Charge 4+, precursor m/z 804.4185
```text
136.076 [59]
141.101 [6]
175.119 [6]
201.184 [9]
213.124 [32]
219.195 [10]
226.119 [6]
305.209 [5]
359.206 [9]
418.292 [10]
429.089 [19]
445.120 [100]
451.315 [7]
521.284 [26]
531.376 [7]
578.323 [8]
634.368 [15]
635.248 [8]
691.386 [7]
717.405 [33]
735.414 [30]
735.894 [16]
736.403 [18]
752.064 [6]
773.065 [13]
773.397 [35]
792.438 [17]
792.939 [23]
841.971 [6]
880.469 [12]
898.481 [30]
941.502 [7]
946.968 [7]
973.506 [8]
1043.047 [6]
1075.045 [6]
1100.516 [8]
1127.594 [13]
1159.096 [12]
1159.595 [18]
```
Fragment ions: 136.08 Imm-Y, 175.12 y1, 226.12 int. PAG, 305.21 tag ion, 521.28 b2, 578.32 y7++, 634.37 b3, 635.25 int. PAGFM(+15.99)D, 717.41 b4-H2O, 735.41 b4, 735.89 y10++, 736.40 y10++ iso1, 773.07 y18+++, 792.44 y11++, 792.94 y11++ iso1, 841.97 y12++, 880.47 b5-H2O, 898.48 b5, 1043.05 y16-CH4SO++, 1075.05 y16++, 1159.10 y18++, 1159.60 y18++ iso1
Candidates, best first:
1) (+304.21)-TDITYPAGFM(+15.99)DVISIDK(+304.21)TGENFR - 90%
Modified residues: an iTRAQ 8-plex tag on the N-terminus, oxidation on M10 and an iTRAQ 8-plex tag on K17 | Calculated monoisotopic mass: 3213.6477 Da | Precursor mass error: -0.9 ppm | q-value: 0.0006 | Measured neutral mass: 3213.645 Da | Order taken from the database: T1-D2, P6-A7, G8-D11, S14-D16, K17-F22

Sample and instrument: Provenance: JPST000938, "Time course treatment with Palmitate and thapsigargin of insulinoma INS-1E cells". Origin (species): Rattus rattus. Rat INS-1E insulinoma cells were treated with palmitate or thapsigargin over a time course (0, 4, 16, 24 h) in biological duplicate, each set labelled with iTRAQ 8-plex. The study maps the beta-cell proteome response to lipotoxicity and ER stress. Proteins digested, iTRAQ 8-plex labelled, pooled, fractionated by liquid chromatography (fractions each run separately), analysed by LC-MS/MS on LTQ Orbitrap Velos. Recorded for this sample: material: INS-1E insulinoma cells; strain: INS-1E. Proteins were subjected to digestion with trypsin. Note that the data were acquired on LTQ Orbitrap Velos with HCD fragmentation.